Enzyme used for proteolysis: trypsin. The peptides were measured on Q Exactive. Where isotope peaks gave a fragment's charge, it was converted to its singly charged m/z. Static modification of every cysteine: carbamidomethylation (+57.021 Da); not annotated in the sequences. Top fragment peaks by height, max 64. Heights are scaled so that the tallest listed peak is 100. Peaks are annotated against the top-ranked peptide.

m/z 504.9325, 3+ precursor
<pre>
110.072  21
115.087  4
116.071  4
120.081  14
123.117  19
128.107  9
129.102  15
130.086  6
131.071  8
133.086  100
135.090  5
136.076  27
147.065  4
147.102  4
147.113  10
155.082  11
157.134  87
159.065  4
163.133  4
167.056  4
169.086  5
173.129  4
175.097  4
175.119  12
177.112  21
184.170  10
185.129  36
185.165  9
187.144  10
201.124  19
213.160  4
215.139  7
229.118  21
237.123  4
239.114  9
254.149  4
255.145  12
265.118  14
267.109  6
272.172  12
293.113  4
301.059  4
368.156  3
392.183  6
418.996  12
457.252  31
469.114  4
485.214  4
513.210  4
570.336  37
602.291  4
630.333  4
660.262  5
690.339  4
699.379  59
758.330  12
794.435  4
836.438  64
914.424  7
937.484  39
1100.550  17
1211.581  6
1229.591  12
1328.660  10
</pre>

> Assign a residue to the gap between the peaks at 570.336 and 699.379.
Observed 129.043, residue mass 129.043, matched to glutamate (E).

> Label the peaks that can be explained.
y1 at 175.119; y2 at 272.172; y4 at 457.252; y5 at 570.336; y6 at 699.379; y7 at 836.438; y8 at 937.484; y9 at 1100.550; y10 at 1229.591; y11 at 1328.660; b2 at 185.129; y2-NH3 at 255.145; y10-H2O at 1211.581; a2 at 157.134; int(LV-CO) at 185.165; int(VE-CO) at 201.124; int(LV) at 213.160; int(VE) at 229.118; int(YT-CO) at 237.123; int(TH) at 239.114; int(YT) at 265.118; int(HE) at 267.109; int(EY) at 293.113; int(THE) at 368.156; int(VEY) at 392.183; imm(H) at 110.072; imm(Y) at 136.076

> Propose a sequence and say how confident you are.
ALVEYTHELGQPR
Confidence: 99%

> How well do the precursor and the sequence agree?
Error +1.6 ppm vs. calculated m/z 504.9317.

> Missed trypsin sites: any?
None were missed.

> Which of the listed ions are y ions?
y1, y2, y4, y5, y6, y7, y8, y9, y10 and y11.

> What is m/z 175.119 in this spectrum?
Identity of m/z 175.119: y1 - the last residue (R), charge 1+.